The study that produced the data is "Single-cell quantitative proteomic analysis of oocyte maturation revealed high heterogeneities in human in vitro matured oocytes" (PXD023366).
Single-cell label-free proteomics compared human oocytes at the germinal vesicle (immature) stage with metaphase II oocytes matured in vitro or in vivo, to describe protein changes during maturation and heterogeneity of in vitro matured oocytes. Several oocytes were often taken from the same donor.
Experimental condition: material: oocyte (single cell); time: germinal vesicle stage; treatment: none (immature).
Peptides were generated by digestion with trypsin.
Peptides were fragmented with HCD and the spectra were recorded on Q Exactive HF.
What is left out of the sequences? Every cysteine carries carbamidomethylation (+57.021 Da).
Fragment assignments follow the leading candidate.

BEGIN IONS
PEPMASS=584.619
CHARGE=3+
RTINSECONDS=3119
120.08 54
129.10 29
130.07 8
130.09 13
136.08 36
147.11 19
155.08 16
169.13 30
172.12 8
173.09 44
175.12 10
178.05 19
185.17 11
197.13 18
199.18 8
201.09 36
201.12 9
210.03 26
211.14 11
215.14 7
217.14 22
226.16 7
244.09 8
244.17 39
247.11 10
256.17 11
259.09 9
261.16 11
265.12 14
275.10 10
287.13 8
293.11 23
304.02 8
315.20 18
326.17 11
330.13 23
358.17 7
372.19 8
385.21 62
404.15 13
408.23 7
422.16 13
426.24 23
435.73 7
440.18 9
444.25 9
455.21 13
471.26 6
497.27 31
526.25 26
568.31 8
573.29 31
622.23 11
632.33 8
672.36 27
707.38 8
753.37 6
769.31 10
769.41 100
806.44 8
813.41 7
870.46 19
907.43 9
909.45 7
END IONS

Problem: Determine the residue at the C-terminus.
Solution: K = lysine.

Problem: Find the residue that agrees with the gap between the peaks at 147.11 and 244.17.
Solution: A gap of 97.06 fits proline (P), residue mass 97.05.

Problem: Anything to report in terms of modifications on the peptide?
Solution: No, there is none to report.

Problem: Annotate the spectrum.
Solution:
| m/z | ion |
|---|---|
| 147.11 | y(1)+ +K |
| 244.17 | y(2)+ +P |
| 315.20 | y(3)+ +A |
| 444.25 | y(4)+ +E |
| 573.29 | y(5)+ +E |
| 672.36 | y(6)+ +V |
| 769.41 | y(7)+ +P |
| 385.21 | y(7)++ |
| 870.46 | y(8)+ +T |
| 435.73 | y(8)++ |
| 201.09 | b(2)+ +AE |
| 330.13 | b(3)+ +E |
| 622.23 | b(5)+ +YE |
| 769.31 | b(6)+ +F |
| 129.10 | y(1)-H2O+ |
| 130.09 | y(1)-NH3+ |
| 226.16 | y(2)-H2O+ |
| 426.24 | y(4)-H2O+ |
| 173.09 | a(2)+ |
| 169.13 | internal PV-CO |
| 197.13 | internal PV |
| 215.14 | internal LT |
| 259.09 | internal EE |
| 265.12 | internal EY-CO |
| 275.10 | internal EY-H2O |
| 293.11 | internal EY |
| 326.17 | internal PVE |
| 404.15 | internal EEY-H2O |
| 422.16 | internal EEY |
| 440.18 | internal YEF |
| 455.21 | internal PVEE |
| 526.25 | internal PVEEA |
| 120.08 | imm. F |
| 136.08 | imm. Y |

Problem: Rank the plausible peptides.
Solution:
1) AEEYEFLTPVEEAPK 99%

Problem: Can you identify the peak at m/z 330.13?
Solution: You are looking at b(3)+ at m/z 330.13, which corresponds to the first 3 residues (AEE), charge 1+.

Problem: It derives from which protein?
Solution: Rho GDP-dissociation inhibitor 1 (ARHGDIA, P52565), residues 153 to 167.

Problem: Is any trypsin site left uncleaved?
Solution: None were missed.